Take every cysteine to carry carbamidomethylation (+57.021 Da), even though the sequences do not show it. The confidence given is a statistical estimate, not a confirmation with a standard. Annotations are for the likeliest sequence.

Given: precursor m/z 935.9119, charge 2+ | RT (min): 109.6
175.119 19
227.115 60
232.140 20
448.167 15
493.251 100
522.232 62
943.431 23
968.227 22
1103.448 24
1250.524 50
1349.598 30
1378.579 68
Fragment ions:
y_1: 175.119
y_2: 232.140
y_4: 493.251
y_8: 943.431
y_9: 1103.448
y_10: 1250.524
y_11: 1349.598
b_4: 522.232
b_11: 1378.579
b_2-NH3: 227.115
Sequence: SRYDVFCFTSN[Deamidated]FNGR
Match confidence: 98%
Molecular formula: C82H115N23O26S; Matched intensity: 92%; Bond coverage: 7 of 14; Protein match: Hyaluronan and proteoglycan link protein 1 (HAPLN1, P10915); Residues: 246-260; Neutral mass: 1869.809 Da

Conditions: Biological source: Homo sapiens. Experimental condition: material: cartilage; clinical group: osteoarthritis. The digesting enzyme was trypsin. The peptide ions were fragmented by HCD; the mass spectrometer was Q Exactive.